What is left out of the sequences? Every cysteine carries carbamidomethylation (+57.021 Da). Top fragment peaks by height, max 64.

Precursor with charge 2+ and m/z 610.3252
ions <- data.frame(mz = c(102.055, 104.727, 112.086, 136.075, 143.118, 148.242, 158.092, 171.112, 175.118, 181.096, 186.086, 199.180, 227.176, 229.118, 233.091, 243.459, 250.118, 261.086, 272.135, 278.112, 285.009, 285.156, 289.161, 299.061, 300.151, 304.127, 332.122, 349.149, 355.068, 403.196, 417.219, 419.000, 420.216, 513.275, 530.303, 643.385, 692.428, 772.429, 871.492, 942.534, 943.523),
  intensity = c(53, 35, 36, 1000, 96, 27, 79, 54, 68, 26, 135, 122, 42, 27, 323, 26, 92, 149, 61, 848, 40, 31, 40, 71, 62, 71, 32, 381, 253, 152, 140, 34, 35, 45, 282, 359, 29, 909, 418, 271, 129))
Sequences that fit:
* YNAVEILQNR, probability 0.99
PTMs: none | Molecular formula: C53H86N16O17 | Theoretical neutral mass: 1218.6357 Da | Cleavages seen: 8 of 9 | Precursor neutral mass: 1218.636 Da | Order not shown by the fragments: Y1-N2
Fragment annotation:
  102.06 immonium E
  112.09 immonium R-NH3
  136.08 immonium Y
  143.12 int AV-CO
  158.09 y1-NH3
  171.11 int AV
  175.12 y1
  186.09 int NA
  199.18 int IL-CO
  227.18 int IL
  229.12 int VE
  250.12 a2
  261.09 b2-NH3
  272.14 y2-NH3
  278.11 b2
  285.16 int NAV
  289.16 y2
  332.12 b3-NH3
  349.15 b3
  417.22 y3
  513.28 y4-NH3
  530.30 y4
  643.39 y5
  772.43 y6
  871.49 y7
  942.53 y8

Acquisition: The sample was sourced from Saccharomycopsis capsularis. Recorded for this sample: strain: NRRL Y-17639; genotype: wild type; material: cells; medium: YPD agar; time: vegetative growth, 3 days. The protease here was trypsin. Instrument used: Q Exactive. Fragments with a clear isotope pattern were recalculated as singly charged ions.